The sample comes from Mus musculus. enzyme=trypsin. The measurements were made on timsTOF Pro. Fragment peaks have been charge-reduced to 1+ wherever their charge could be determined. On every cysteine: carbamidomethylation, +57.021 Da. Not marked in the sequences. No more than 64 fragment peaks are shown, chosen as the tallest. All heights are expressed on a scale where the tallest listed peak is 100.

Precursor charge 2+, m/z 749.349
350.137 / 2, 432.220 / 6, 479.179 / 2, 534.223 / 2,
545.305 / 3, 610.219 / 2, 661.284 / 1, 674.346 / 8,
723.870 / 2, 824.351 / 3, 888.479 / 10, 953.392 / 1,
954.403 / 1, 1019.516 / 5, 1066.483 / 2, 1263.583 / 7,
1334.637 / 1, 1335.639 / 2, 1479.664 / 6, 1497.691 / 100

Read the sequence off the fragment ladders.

The precursor at m/z 749.349 with charge 2+ has a neutral mass of 1496.683 Da.

y ions: C-terminus first, starting mass water plus a proton (19.018):
y 432.220: +413.202 = residues left unassigned
y 545.305: +113.085 = L/I
y 674.346: +129.041 = E
y 888.479: +214.133 = tentatively L/I + T, order unknown
y 1019.516: +131.037 = M
y 1263.583: +244.067 = tentatively D + E, order unknown
y 1334.637: +71.054 = A
MH+ exceeds the last y ion by 163.05, corresponding to Y

From a start of one proton (1.007), the b ions read from the N-terminal end:
b 350.137: +349.130 = tentatively W + Y, order unknown
b 479.179: +129.042 = E
b 610.219: +131.040 = M
b 824.351: +214.132 = tentatively L/I + T, order unknown
b 953.392: +129.041 = E
b 1066.483: +113.091 = L/I
The last b ion falls 413.20 short of MH+ minus water, which corresponds to residues left unassigned

The complement of y 1263.583 lies 115.02 from b 350.137: D

So far the sequence reads YADEM<214.132>EL<413.202>, with masses in place of the unread parts. I and L are not distinguished.

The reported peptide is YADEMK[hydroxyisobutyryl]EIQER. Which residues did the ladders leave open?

214.132 = K[hydroxyisobutyryl] (calculated 214.132)
413.202 = QER (calculated 413.202)
Whole peptide: calculated 1496.682 Da, measured 1496.683.

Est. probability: 90%
Identified fragments:
b3	350.137
y3	432.220
b4	479.179
y4	545.305
b5	610.219
y5	674.346
b6	824.351
y6	888.479
b7	953.392
b7 isotope	954.403
y7	1019.516
b8	1066.483
y9	1263.583
y10	1334.637
parent	1497.691